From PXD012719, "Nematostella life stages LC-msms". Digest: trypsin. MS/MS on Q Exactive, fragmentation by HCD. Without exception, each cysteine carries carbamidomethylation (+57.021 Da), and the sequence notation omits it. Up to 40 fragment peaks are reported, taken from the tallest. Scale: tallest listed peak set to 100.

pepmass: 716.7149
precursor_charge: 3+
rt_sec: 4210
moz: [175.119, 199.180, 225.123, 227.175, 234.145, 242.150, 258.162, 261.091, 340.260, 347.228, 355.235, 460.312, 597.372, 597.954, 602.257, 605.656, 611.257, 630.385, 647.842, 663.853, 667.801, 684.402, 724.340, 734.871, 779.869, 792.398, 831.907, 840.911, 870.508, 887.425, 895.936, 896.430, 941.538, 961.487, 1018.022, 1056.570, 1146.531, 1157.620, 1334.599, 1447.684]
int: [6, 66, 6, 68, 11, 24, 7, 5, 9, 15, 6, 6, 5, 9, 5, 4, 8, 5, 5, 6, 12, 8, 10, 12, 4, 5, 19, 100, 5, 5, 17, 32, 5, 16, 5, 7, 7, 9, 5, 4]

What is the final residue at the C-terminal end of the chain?
The residue is lysine (K).

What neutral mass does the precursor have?
That works out to 2147.123 Da: (m/z − 1.00728) × 3.

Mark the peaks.
y2 +SK 234.145, y3 +I 347.228, y4 +I 460.312, y5 +H 597.372, y6 +S 684.402, y8 +SV 870.508, y9 +A 941.538, y10 +D 1056.570, y11 +T 1157.620, y12(2+) +H 647.842, y14(2+) +SS 734.871, y16(2+) +PD 840.911, y18(2+) +IQ 961.487, y19(2+) +L 1018.022, b2 +IL 227.175, b3 +I 340.260, y16-18(2+) 831.907, y17-18(2+) 895.936, y17-17(2+) 896.430, a2 199.180, int(IQ) 242.150, int(LIQ) 355.235

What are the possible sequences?
ILIQPDSSHTDASVSHIISK - almost certain

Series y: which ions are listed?
y2, y3, y4, y5, y6, y8, y9, y10, y11, y12, y14, y16, y18 and y19.

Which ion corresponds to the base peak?
Peak at m/z 840.911, assigned y16(2+): the last 16 residues (PDSSHTDASVSHIISK), charge 2+.

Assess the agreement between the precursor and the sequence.
Compared with the calculated m/z (716.7147), the error amounts to +0.3 ppm.